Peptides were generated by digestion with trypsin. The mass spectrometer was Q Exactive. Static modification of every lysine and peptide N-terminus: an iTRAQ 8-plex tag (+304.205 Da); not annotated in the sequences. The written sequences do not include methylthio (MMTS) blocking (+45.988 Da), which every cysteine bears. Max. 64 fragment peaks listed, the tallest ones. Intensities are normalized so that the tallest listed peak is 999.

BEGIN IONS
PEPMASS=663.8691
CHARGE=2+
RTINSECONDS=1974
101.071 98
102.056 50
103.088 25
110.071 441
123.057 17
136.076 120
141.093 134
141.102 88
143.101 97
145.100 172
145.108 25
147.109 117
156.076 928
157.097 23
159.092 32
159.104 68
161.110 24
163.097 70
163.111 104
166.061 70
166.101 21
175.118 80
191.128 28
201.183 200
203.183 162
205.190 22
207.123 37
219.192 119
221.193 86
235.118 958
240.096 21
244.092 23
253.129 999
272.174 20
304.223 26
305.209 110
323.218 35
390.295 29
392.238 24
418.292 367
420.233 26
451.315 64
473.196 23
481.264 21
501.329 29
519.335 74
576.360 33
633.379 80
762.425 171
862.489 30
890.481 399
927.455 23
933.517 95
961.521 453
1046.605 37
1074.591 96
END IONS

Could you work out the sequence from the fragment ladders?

The neutral mass calculated from the precursor m/z 663.8691 and charge 2+ is 1325.724 Da.

b ions, from the N-terminus, starting at a proton (1.007):
b1 418.292: +417.285 = L/I with the terminal +304.21
b2 519.335: +101.043 = T
b3 576.360: +57.025 = G
b4 633.379: +57.019 = G
b5 762.425: +129.046 = E
b6 890.481: +128.056 = Q
b7 961.521: +71.040 = A
b8 1074.591: +113.070 = L/I
From the last b ion to the whole peptide (MH+ - H2O): 234.13 = a mass that would fit H + P

What the steps support is LTGGEQAL{234.13}; they leave the rest open. L = Leu or Ile.

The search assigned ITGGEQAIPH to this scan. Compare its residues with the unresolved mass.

PH weighs 234.112, for the gap of 234.13.
The whole peptide comes to 1325.725 Da, against 1325.724 measured.

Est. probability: 0.99
Fragment annotation:
| m/z | ion |
|---|---|
| 101.071 | Imm-Q |
| 102.056 | Imm-E |
| 110.071 | Imm-H |
| 156.076 | y1 |
| 235.118 | y2-H2O |
| 244.092 | internal GGE |
| 253.129 | y2 |
| 305.209 | cleaved tag |
| 390.295 | a1 |
| 418.292 | b1 |
| 501.329 | b2-H2O |
| 519.335 | b2 |
| 576.360 | b3 |
| 633.379 | b4 |
| 762.425 | b5 |
| 862.489 | a6 |
| 890.481 | b6 |
| 933.517 | a7 |
| 961.521 | b7 |
| 1046.605 | a8 |
| 1074.591 | b8 |